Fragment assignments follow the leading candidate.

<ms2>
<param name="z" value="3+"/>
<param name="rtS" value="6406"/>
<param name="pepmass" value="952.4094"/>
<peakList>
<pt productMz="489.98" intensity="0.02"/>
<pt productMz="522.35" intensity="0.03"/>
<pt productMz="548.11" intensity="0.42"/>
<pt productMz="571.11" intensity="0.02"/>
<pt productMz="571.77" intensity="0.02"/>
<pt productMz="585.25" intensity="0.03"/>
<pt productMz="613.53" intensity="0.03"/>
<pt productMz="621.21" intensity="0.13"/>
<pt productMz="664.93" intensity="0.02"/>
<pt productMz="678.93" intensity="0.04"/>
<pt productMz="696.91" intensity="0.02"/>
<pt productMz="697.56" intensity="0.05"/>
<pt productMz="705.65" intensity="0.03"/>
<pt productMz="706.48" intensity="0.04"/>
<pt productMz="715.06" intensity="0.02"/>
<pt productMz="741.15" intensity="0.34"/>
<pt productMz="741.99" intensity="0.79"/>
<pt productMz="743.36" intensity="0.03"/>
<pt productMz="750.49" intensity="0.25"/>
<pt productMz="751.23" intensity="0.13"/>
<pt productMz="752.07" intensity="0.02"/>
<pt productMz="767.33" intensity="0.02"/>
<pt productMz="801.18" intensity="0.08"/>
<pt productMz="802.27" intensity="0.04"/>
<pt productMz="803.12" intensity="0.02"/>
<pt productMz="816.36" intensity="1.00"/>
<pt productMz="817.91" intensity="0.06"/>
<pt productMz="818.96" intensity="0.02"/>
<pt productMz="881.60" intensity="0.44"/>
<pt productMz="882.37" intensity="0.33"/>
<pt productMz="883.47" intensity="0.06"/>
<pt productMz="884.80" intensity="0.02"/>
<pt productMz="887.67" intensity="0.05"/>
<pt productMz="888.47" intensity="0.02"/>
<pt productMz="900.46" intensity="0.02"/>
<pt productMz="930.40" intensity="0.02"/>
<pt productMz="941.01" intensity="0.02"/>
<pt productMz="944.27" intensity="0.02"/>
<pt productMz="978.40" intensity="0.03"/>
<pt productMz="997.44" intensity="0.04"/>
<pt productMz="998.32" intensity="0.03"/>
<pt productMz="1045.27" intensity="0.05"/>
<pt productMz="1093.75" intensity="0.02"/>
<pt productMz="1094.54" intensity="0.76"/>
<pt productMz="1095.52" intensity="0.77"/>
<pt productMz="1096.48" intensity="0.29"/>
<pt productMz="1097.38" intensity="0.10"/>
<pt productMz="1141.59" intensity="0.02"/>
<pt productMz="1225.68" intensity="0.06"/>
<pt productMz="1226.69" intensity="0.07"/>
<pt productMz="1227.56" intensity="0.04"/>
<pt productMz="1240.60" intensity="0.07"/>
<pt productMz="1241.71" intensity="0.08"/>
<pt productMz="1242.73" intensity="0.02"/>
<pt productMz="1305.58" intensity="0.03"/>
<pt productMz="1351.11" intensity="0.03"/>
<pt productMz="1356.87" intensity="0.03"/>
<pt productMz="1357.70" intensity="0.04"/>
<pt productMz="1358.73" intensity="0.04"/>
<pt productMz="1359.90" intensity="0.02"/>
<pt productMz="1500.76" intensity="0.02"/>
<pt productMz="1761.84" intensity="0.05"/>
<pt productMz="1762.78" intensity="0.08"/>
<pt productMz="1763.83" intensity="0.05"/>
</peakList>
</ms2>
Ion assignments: y9++ at 548.11 | y4 at 585.25 | y10++ at 613.53 | b8++ at 621.21 | y11++ at 678.93 | b4-H2O at 743.36 | b11++ at 750.49 | b13++ at 881.60 | y7 at 900.46 | y8 at 997.44 | y8 isotope at 998.32 | y9 at 1094.54 | b7 at 1141.59 | y10 at 1225.68 | b8 at 1240.60 | b13 at 1761.84
Interpretation: [+229.1629]-DC[+57.0215]QQGC[+57.0215]YVSTAMMPPVTDSC[+57.0215]YR [very high]
Mods: a TMT 6/10/11-plex tag on the N-terminus, carbamidomethylation on C2, carbamidomethylation on C6 and carbamidomethylation on C20
Monoisotopic mass: 2854.2056 Da
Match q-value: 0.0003
Measured neutral mass: 2854.206 Da
Residues whose order the peaks leave open: D1-Y7, S9-A11, V16-D18, S19-R22

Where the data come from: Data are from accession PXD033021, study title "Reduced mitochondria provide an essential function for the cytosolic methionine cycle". Sample origin: Paratrimastix pyriformis. Experimental condition: material: cells; tmt channels: differential centrifugation subcellular fractions (LOPIT). Digest: trypsin. Setup: Orbitrap Fusion, CID. MS2 resolution: low (0.5 m/z tolerance).